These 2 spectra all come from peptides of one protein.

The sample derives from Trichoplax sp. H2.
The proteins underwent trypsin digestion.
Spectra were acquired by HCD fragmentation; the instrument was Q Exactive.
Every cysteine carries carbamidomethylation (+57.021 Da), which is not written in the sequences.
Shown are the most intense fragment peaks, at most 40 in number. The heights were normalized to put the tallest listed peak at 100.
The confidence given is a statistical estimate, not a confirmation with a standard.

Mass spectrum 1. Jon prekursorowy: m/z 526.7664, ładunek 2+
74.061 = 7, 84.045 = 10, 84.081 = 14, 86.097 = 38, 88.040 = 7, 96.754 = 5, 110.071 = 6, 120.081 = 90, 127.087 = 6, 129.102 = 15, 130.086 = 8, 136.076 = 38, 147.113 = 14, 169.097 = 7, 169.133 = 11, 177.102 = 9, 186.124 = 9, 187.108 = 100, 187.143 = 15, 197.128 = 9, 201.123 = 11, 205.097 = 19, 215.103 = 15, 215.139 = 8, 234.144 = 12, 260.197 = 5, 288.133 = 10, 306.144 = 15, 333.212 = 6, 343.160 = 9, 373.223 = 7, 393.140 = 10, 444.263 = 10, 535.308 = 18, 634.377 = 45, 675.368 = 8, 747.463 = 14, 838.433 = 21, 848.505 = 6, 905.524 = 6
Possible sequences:
* DVYNDLVSK | 99%
What each peak is:
ion	m/z
y1	147.113
y2	234.144
y3	333.212
y6	675.368
y7	838.433
b2	215.103
y1-H2O	129.102
y1-NH3	130.086
y4-NH3++	215.139
a1	88.040
a2	187.108
internal NDL	343.160
internal YND	393.140
Imm-K-NH3	84.081
Imm-L/I	86.097
Imm-Y	136.076
Likely also present: FGTIVSSTIK (2+, m/z 526.80): b2 205.097, y2 260.197, b3 306.144, y5 535.308, y6 634.377, y7 747.463, y8 848.505, y9 905.524

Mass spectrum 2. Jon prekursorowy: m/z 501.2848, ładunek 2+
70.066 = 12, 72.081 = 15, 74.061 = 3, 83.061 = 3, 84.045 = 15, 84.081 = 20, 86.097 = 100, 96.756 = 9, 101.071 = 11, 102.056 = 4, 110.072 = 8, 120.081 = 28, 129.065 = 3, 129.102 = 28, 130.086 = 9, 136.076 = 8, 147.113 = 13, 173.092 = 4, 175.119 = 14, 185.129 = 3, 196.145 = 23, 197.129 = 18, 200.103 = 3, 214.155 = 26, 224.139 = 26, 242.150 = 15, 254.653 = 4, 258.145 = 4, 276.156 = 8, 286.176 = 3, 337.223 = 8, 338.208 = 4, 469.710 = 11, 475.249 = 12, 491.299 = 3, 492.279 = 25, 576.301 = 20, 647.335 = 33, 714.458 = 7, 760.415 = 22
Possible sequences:
* QLIATAQEK | 99%
What each peak is:
ion	m/z
y1	147.113
y2	276.156
y4	475.249
y5	576.301
y6	647.335
y7	760.415
b2	242.150
y1-H2O	129.102
y1-NH3	130.086
y2-H2O	258.145
b2-H2O	224.139
b3-H2O	337.223
b3-NH3	338.208
a1	101.071
a2	214.155
precursor-H2O++	492.279
internal AT	173.092
internal IA	185.129
internal AQ	200.103
internal IAT	286.176
Imm-T	74.061
Imm-E-H2O	84.045
Imm-K-NH3	84.081
Imm-L/I	86.097
Imm-E	102.056

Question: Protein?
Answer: ATP-citrate synthase (TRIADDRAFT_22398, B3RQH9, Trichoplax adhaerens).

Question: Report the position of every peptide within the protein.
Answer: QLIATAQEK (594-602), DVYNDLVSK (785-793).

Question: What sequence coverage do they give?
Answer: 18 of the 1088 residues, or 2%.